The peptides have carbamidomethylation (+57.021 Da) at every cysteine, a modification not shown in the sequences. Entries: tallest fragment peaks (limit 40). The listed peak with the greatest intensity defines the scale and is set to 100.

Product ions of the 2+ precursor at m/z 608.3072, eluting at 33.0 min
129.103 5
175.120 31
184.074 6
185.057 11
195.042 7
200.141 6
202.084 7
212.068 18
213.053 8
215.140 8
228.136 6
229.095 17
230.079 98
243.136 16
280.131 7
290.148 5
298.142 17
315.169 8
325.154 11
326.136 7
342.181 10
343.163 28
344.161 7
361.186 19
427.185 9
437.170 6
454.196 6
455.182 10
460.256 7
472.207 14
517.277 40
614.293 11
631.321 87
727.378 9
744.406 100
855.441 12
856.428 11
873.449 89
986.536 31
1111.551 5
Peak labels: 175.120 = y1; 290.148 = y2; 361.186 = y3; 460.256 = y4; 517.277 = y5; 631.321 = y6; 744.406 = y7; 873.449 = y8; 986.536 = y9; 230.079 = b2; 343.163 = b3; 472.207 = b4; 344.161 = y3-NH3; 614.293 = y6-NH3; 727.378 = y7-NH3; 855.441 = y8-H2O; 856.428 = y8-NH3; 212.068 = b2-H2O; 213.053 = b2-NH3; 325.154 = b3-H2O; 326.136 = b3-NH3; 454.196 = b4-H2O; 455.182 = b4-NH3; 202.084 = a2; 315.169 = a3; 200.141 = NL-CO internal; 215.140 = LE-CO internal; 228.136 = NL internal; 243.136 = LE internal; 342.181 = NGVA internal
What it could be:
- N[Deamidated]NLEINGVADR: 0.65
- NN[Deamidated]LEINGVADR: 0.35
Positional isomers that this scan does not fully resolve.
Taxon: Homo sapiens
Measured neutral mass: 1214.600 Da

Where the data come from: Organism: Homo sapiens. The digest was prepared with trypsin. Fragmentation by HCD.